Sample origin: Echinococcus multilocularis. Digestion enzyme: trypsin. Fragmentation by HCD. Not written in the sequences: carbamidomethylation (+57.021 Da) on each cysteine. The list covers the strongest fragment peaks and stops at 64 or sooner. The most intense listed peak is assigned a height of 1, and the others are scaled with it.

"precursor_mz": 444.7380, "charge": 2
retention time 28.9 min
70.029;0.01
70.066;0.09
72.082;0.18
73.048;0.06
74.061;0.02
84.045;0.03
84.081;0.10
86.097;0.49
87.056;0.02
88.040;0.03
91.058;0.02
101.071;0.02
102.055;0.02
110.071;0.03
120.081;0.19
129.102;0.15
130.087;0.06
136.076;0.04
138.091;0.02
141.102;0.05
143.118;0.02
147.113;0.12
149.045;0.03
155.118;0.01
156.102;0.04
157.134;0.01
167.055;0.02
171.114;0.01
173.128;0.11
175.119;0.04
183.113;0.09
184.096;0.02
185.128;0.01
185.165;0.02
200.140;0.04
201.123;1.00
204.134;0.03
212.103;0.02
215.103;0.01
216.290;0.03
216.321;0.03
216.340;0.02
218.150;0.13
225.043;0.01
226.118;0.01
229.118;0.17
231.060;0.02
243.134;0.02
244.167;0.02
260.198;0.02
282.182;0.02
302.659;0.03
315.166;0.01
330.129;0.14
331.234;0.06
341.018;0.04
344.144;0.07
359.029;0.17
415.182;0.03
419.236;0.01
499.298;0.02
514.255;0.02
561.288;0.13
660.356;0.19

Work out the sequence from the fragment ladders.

The 2+ precursor ion, m/z 444.7380, has neutral mass 887.461 Da.

y fragments, read from the C-terminus, starting with one water and one proton (19.018):
y1 147.113: +128.095 = K
y2 218.150: +71.037 = A
y3 331.234: +113.084 = L/I
y5 561.288: +230.054 = possibly D + D
y6 660.356: +99.068 = V
The gap from the last y ion to the whole peptide (MH+) is 228.11, which corresponds to a gap, perhaps D + L/I, or E + V, or M + P

From these steps alone: (228.11 Da)V(230.054 Da)LAK. Mass does not tell L from I, so L stands for either.

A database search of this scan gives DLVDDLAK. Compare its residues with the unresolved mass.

DL accounts for the 228.11 gap (calc. 228.111).
DD accounts for the 230.054 gap (calc. 230.054).
The peptide's calculated mass is 887.460 Da.

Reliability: 99%
Fragment annotation:
m/z 72.08: imm V
m/z 84.08: imm K-NH3
m/z 86.10: imm L/I
m/z 88.04: a1
m/z 129.10: y1-H2O
m/z 130.09: y1-NH3
m/z 147.11: y1
m/z 157.13: internal LA-CO
m/z 185.13: internal LA
m/z 200.14: y2-H2O
m/z 201.12: a2
m/z 215.10: internal VD
m/z 218.15: y2
m/z 229.12: b2
m/z 231.06: internal DD
m/z 330.13: internal VDD
m/z 331.23: y3
m/z 344.14: internal DDL
m/z 415.18: internal DDLA
m/z 561.29: y5
m/z 660.36: y6